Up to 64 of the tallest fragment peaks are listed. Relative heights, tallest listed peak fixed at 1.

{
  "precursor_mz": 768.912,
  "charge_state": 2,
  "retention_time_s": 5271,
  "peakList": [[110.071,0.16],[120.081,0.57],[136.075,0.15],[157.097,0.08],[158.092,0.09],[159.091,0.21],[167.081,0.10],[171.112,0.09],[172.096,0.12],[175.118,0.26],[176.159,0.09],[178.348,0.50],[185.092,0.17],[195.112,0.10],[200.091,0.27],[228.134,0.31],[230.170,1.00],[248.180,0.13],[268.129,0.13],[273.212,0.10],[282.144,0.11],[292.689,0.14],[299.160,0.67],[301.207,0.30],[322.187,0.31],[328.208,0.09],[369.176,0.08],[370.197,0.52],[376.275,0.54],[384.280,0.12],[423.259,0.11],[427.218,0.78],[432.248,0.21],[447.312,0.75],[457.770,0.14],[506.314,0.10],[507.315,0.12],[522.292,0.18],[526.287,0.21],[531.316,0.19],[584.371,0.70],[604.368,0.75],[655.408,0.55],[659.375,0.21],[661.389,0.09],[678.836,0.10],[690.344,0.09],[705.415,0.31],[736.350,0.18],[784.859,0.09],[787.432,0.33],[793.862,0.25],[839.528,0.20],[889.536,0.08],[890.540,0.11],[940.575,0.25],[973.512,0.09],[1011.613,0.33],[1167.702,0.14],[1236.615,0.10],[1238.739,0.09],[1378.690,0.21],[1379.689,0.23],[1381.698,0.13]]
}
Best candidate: (tmt)-AMVQQWLEFR
Est. probability: 0.99
PTMs: a TMT 6/10/11-plex tag on the N-terminus
Calculated monoisotopic mass: 1535.8122 Da
Backbone bonds with an ion: 8 of 9
Source protein: Eukaryotic translation elongation factor 1 epsilon-1 (Eef1e1, Q9D1M4)
Residues: 69-78
Protein's organism: Mus musculus
Peaks accounted for: 120.08 is imm F | 158.09 is y(1)-NH3 | 159.09 is imm W | 175.12 is y(1) | 230.17 is whole tag | 273.21 is a(1) | 301.21 is b(1) | 322.19 is y(2) | 432.25 is b(2) | 531.32 is b(3) | 659.38 is b(4) | 787.43 is b(5) | 973.51 is b(6) | 1236.62 is y(9)

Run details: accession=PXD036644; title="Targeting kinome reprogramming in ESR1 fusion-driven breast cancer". The study covers Homo sapiens and Mus musculus. Conditions of this sample: material: patient-derived xenograft tumor; clinical group: ER-positive breast cancer; fraction: 04. Protein cleavage by trypsin. Fragmentation by HCD; spectra measured on LTQ Orbitrap.